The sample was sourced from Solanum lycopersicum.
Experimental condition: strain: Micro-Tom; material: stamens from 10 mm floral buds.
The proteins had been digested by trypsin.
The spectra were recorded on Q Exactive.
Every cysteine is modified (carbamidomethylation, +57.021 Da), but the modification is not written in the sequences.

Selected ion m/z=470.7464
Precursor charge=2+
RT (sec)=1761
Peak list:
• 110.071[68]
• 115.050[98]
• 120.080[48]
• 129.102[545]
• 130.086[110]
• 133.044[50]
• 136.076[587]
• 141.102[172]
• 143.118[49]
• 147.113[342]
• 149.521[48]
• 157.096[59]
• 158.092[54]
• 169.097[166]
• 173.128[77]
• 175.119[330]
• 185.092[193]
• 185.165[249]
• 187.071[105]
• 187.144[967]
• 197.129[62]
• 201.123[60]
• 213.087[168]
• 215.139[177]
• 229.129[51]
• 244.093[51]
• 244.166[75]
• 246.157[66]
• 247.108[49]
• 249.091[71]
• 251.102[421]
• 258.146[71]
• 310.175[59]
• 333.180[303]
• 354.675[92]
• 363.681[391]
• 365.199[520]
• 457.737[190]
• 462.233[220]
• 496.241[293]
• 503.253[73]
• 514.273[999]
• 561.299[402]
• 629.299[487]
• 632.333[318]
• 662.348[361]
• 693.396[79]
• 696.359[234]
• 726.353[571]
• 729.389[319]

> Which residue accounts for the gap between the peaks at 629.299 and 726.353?
The peaks are 97.054 apart, matching proline (P) with residue mass 97.053.

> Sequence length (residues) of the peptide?
A total of 9 residues.

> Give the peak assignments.
y1-NH3 at 158.09; y1 at 175.12; a2 at 187.14; b2-H2O at 197.13; b2 at 215.14; y4²⁺ at 229.13; y2 at 246.16; y7-H2O²⁺ at 354.68; y7²⁺ at 363.68; p-NH3²⁺ at 462.23; y5 at 514.27; y6 at 629.30; y7 at 726.35

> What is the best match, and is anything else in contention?
TLPDGPNAR
Probability: 99%

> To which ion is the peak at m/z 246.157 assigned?
m/z 246.157, ion y2, the last 2 residues (AR), charge 1+.

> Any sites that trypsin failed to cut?
No.